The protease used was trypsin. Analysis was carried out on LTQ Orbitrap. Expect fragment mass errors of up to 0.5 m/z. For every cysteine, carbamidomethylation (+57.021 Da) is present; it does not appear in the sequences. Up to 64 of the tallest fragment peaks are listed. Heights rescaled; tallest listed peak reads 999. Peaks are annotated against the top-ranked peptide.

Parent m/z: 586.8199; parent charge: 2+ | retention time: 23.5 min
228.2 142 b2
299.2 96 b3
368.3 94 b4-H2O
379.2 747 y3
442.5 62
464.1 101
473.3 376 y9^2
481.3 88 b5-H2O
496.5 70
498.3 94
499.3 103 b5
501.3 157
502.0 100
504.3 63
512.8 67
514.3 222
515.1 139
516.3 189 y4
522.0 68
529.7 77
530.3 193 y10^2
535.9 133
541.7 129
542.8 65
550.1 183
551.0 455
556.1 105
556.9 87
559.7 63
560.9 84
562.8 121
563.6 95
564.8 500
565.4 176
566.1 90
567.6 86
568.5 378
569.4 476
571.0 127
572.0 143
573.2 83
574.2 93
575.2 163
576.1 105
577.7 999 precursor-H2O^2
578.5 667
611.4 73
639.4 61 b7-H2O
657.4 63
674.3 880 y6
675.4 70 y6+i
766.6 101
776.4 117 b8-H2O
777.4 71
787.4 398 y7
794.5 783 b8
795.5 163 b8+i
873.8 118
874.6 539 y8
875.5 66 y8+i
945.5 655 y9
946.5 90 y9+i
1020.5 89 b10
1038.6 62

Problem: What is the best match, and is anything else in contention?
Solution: {"LNASLSAHPEK[Label:13C(6)]": "almost certain, 99%"}